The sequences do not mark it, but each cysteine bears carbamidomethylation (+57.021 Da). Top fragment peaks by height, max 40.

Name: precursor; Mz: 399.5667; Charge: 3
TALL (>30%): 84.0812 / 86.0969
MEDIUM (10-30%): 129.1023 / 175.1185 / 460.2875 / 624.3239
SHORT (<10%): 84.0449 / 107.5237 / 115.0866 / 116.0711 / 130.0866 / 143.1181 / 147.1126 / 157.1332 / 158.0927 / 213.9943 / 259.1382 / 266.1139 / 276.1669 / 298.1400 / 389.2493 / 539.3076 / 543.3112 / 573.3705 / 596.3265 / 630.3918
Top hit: RNAGPAGIALTR (prob. 99%)
Modified residues: none | Formula: C50H89N19O15 | Calculated mass: 1195.6786 Da | Precursor error: -0.2 ppm | Matched intensity: 64% | Backbone bonds with an ion: 6 of 11 | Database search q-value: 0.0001 | Neutral mass: 1195.678 Da | Order not shown by the fragments: R1-A6
Assigned peaks:
* 86.0969 = Imm-L/I
* 460.2875 = y4+
* 624.3239 = b7+
* 175.1185 = y1+
* 389.2493 = y3+
* 630.3918 = y6+
* 276.1669 = y2+
* 596.3265 = a7+
* 259.1382 = y2-NH3+
* 158.0927 = y1-NH3+
* 573.3705 = y5+

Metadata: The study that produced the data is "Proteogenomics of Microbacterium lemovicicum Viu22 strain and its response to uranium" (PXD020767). Origin (species): Microbacterium sp. LEw-1055. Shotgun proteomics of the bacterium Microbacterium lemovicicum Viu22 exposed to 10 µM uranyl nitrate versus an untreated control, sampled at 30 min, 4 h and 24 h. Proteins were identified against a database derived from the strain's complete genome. Experimental condition: strain: Viu22. Proteins were subjected to digestion with trypsin. Analysis was carried out on Q Exactive HF.